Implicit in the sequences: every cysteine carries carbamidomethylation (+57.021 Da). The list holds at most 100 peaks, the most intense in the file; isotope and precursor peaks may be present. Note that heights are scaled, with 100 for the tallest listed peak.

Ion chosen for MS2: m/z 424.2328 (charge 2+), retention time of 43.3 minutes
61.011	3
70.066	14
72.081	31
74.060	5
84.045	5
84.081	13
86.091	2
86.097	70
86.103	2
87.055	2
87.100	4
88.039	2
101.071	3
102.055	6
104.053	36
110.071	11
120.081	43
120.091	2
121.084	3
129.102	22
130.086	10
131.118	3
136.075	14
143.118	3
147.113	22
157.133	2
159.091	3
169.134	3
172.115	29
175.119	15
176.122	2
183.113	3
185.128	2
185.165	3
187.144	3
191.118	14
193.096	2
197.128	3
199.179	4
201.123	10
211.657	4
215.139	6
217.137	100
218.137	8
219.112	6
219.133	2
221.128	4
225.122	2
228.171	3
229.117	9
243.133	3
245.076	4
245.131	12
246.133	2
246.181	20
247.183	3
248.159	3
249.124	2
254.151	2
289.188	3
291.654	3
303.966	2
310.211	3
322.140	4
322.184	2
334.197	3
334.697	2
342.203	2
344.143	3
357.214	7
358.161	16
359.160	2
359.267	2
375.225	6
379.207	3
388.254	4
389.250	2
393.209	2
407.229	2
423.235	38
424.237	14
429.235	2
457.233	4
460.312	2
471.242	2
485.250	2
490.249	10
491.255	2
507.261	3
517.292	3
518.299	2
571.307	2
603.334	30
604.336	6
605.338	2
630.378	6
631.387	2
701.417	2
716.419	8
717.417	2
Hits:
- MILDEVK (prob. 0.99)
Mods: none; Formula: C37H66N8O12S; Error: -1.2 ppm; Explained intensity: 59%; Backbone bonds with an ion: 6 of 6; Species: Mus musculus; Observed mass: 846.451 Da
Fragment annotation: 147.113 y1, 246.181 y2, 375.225 y3, 490.249 y4, 603.334 y5, 716.419 y6, 245.131 b2, 129.102 y1-H2O, 130.086 y1-NH3, 228.171 y2-H2O, 357.214 y3-H2O, 217.137 a2, 201.123 LD-CO internal, 229.117 LD internal, 245.076 DE internal, 342.203 ILD internal, 344.143 DEV internal, 358.161 LDE internal, 457.233 LDEV internal, 471.242 ILDE internal, 72.081 Imm-V, 84.045 Imm-E-H2O, 84.081 Imm-K-NH3, 86.097 Imm-L/I, 88.039 Imm-D, 102.055 Imm-E, 104.053 Imm-M, 87.100 Imm-L/I M+1, 218.137 a2 M+1, 246.133 b2 M+1, 247.183 y2 M+1, 491.255 y4 M+1, 604.336 y5 M+1, 605.338 y5 M+2, 717.417 y6 M+1

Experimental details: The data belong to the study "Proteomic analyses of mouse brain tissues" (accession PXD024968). Sample source (organism): Mus musculus. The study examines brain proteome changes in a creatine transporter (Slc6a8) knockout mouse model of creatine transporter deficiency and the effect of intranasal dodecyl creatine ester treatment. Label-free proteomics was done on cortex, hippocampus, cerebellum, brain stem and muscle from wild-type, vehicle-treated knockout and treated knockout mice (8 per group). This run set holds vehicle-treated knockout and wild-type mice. For digestion, trypsin was used. The peptide ions were fragmented by HCD; the mass spectrometer was Q Exactive HF.